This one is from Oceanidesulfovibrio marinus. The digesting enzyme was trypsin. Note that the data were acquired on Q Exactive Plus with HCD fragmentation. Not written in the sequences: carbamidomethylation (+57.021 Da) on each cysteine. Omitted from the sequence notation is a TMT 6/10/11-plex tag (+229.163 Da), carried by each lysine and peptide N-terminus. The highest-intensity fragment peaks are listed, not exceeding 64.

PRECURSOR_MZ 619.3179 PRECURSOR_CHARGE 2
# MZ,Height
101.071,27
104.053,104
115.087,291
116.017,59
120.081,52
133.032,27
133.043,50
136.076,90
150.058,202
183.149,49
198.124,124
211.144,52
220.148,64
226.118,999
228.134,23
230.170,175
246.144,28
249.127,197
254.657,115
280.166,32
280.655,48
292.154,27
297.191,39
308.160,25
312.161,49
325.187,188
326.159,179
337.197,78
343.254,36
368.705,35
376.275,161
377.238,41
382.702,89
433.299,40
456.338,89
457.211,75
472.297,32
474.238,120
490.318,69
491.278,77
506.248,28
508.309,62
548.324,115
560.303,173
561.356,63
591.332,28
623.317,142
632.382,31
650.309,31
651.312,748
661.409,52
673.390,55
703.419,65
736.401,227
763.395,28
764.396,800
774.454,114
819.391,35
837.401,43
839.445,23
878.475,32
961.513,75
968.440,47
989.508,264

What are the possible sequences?
FNCLPQVM (prob. 0.99)

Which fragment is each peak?
y1 150.06 | y2 249.13 | y4 474.24 | b1 377.24 | b2 491.28 | b3 651.31 | b4 764.40 | b6 989.51 | y4-NH3 457.21 | a3 623.32 | a4 736.40 | a6 961.51 | PQV internal 325.19 | imm Q 101.07 | imm M 104.05 | imm F 120.08 | imm C(cam) 133.04 | tag ion 230.17